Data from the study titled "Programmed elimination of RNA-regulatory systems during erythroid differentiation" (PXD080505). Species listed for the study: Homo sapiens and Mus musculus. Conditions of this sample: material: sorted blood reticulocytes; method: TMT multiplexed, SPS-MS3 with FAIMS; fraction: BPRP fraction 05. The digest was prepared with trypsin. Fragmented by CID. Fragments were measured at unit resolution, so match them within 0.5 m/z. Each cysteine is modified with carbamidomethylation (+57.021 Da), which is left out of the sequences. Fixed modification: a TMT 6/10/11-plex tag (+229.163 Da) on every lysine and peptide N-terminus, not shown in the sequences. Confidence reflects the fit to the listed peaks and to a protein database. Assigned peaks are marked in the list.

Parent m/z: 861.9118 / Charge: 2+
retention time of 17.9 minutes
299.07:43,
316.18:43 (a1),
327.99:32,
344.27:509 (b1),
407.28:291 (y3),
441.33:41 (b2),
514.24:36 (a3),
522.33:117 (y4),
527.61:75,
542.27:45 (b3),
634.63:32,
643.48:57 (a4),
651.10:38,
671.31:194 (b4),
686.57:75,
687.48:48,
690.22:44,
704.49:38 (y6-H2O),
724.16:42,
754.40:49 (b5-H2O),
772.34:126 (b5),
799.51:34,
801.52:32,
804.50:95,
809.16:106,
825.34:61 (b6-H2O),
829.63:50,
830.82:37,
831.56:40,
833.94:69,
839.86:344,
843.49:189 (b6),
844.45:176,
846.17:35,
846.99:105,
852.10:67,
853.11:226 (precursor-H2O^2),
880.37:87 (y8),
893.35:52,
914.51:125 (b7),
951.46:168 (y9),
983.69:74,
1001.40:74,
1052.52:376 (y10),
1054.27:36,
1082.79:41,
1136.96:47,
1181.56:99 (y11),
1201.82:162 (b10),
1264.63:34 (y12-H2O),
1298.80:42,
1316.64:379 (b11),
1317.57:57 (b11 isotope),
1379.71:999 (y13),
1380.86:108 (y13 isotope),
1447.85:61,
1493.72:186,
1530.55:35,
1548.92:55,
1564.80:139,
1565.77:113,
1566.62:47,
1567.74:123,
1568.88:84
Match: NPTETAASAEDMTR
Match confidence: confident
Modified residues: only the fixed ones | Precursor error: -0.2 ppm | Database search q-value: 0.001 | Precursor neutral mass: 1721.809 Da